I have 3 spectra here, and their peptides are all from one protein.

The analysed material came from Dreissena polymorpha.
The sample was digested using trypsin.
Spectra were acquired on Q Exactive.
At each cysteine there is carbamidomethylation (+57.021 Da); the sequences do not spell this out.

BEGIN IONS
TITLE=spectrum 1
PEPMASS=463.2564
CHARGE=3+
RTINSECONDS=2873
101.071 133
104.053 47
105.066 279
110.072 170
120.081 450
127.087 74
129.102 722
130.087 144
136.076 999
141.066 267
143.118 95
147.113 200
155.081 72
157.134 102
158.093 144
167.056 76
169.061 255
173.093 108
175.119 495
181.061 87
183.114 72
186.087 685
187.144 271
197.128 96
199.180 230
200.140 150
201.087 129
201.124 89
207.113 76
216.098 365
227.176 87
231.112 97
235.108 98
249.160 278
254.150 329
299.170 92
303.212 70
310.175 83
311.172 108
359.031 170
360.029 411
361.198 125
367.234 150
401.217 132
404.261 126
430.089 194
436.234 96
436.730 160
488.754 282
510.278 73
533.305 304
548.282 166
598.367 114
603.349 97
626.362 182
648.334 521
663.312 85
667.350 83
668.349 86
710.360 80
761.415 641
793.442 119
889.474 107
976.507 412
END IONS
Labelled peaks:
b2: 186.09
y6: 761.42
y5: 648.33
y1: 175.12
y8: 976.51
y4: 533.31
y8++: 488.75
b2-NH3: 169.06
y7-NH3++: 436.73
a2: 158.09
immonium Q: 101.07
y3: 404.26
y7: 889.47
y7-H2O++: 436.23
b3: 299.17
y2: 303.21
Putative peptide: ANLLSQLDETKR (very high)

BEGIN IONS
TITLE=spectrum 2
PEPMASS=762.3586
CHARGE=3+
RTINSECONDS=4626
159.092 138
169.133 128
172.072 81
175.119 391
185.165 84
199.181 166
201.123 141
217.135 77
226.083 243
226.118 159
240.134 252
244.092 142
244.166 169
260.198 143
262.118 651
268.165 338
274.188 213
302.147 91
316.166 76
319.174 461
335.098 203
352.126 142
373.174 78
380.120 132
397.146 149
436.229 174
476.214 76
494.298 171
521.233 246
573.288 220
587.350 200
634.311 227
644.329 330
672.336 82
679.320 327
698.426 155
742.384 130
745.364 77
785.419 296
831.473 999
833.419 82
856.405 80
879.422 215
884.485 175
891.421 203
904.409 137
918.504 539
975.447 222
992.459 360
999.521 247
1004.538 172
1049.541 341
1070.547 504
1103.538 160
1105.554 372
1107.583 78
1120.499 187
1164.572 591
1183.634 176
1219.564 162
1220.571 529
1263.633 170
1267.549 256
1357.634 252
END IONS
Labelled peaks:
y11: 1220.57
y3: 319.17
y1: 175.12
y10: 1105.55
y9: 992.46
y12++: 679.32
y12: 1357.63
y5: 521.23
b2-H2O: 226.08
y6: 634.31
y9-NH3: 975.45
y16++: 879.42
y8: 891.42
b4-H2O: 397.15
b2: 244.09
y3-NH3: 302.15
y7-NH3++: 373.17
Putative peptide: ENGNLSAEIHDLTEQLSDGSR (very high)
Looks chimeric with: KEDWLTSDKLADVYQSFIK/3 at m/z 762.73, with y2 260.20, y4 494.30, b5 672.34, y6 785.42, y7 884.49, y9 1070.55, b9 1103.54, y10 1183.63

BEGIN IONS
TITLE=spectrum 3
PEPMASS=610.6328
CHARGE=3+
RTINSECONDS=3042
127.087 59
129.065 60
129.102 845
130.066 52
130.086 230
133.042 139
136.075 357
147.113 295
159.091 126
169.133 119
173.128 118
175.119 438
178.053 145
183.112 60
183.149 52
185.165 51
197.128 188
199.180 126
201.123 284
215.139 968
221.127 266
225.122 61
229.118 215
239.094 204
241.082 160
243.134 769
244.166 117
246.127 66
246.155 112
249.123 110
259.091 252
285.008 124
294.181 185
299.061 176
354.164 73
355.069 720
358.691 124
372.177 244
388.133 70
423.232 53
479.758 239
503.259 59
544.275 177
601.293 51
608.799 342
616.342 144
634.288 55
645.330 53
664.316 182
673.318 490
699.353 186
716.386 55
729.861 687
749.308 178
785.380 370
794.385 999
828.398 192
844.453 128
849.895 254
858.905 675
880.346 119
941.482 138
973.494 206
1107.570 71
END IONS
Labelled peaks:
y13++: 794.39
a2: 215.14
b2: 243.13
y12++: 729.86
y14++: 858.91
y11++: 673.32
y1: 175.12
y13-H2O++: 785.38
y10++: 608.80
y14-H2O++: 849.90
EE internal: 259.09
b3: 372.18
y8++: 479.76
b14++: 828.40
y6-NH3: 699.35
y11-H2O++: 664.32
y9++: 544.28
EE-H2O internal: 241.08
y8-NH3: 941.48
y6++: 358.69
b3-H2O: 354.16
EEE internal: 388.13
b2-H2O: 225.12
y6: 716.39
Putative peptide: IEELEEELEAERANR (very high)
Looks chimeric with: TFEEVIAEQR/2 at m/z 611.31, with b2 249.12, y4 503.26, y5 616.34, y7 844.45, y8 973.49

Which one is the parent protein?
Myosin heavy chain (DPMN_182601, A0A9D4I5J7).